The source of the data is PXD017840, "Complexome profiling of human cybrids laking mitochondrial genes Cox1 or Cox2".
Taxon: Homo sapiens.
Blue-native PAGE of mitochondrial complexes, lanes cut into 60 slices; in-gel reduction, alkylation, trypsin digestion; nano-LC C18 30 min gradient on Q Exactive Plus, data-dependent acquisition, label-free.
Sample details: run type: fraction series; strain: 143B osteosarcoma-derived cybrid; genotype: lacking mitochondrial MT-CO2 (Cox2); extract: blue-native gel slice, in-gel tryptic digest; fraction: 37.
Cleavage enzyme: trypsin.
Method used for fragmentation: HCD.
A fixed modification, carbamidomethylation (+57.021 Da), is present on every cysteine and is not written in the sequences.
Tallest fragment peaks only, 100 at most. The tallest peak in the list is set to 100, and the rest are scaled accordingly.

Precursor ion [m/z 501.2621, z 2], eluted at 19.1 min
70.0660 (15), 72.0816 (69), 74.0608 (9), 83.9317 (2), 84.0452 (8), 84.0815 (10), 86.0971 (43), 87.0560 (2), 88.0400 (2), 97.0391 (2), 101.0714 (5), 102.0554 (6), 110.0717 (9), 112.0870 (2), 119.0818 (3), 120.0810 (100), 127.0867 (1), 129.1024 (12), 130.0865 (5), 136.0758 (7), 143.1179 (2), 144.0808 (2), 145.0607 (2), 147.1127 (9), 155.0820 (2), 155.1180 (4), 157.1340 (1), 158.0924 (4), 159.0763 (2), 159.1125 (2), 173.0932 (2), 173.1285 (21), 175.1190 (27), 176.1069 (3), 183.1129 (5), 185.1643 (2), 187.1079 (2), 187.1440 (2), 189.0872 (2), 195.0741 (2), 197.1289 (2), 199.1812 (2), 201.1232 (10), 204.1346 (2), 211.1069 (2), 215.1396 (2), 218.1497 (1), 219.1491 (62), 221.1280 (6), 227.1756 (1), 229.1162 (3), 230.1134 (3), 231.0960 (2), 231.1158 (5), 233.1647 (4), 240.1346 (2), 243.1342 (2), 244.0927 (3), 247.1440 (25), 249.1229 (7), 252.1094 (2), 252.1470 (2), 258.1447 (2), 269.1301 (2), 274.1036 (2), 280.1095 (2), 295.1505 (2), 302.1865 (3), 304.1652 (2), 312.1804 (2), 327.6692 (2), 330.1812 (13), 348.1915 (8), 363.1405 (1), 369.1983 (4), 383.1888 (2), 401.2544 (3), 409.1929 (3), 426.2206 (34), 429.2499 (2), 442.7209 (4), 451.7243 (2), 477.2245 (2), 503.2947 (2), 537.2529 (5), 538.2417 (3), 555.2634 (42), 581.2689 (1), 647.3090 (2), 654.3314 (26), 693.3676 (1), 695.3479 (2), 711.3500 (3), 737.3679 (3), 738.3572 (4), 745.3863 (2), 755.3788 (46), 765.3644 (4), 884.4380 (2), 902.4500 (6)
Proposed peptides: {"VFTVEGGHR": "99%"}
Modified residues: none
Molecular formula: C44H68N14O13
Error: +0.6 ppm
Share of listed intensity explained: 73%
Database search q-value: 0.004
Source protein: Prohibitin-2 (PHB2, Q99623)
Species: Homo sapiens
Measured neutral mass: 1000.510 Da
Specificity: one end was not made by the enzyme
Fragment annotation:
  72.0816 Imm-V
  74.0608 Imm-T
  84.0452 Imm-E-H2O
  102.0554 Imm-E
  110.0717 Imm-H
  112.0870 Imm-R-NH3
  120.0810 Imm-F
  158.0924 y1-NH3+
  173.1285 internal-TV-CO
  175.1190 y1+
  183.1129 internal-TV-H2O
  201.1232 internal-TV
  211.1069 internal-VE-H2O
  219.1491 a2+
  221.1280 internal-FT-CO
  229.1162 internal-VE
  244.0927 internal-EGG
  247.1440 b2+
  249.1229 internal-FT
  252.1094 internal-GGH
  269.1301 y5-H2O++
  295.1505 y2-NH3+
  312.1804 y2+
  327.6692 y6++
  330.1812 b3-H2O+
  348.1915 b3+
  369.1983 y3+
  409.1929 y4-NH3+
  426.2206 y4+
  429.2499 b4-H2O+
  442.7209 y8-H2O++
  451.7243 y8++
  537.2529 y5-H2O+
  538.2417 y5-NH3+
  555.2634 y5+
  654.3314 y6+
  737.3679 y7-H2O+
  738.3572 y7-NH3+
  755.3788 y7+
  884.4380 y8-H2O+
  902.4500 y8+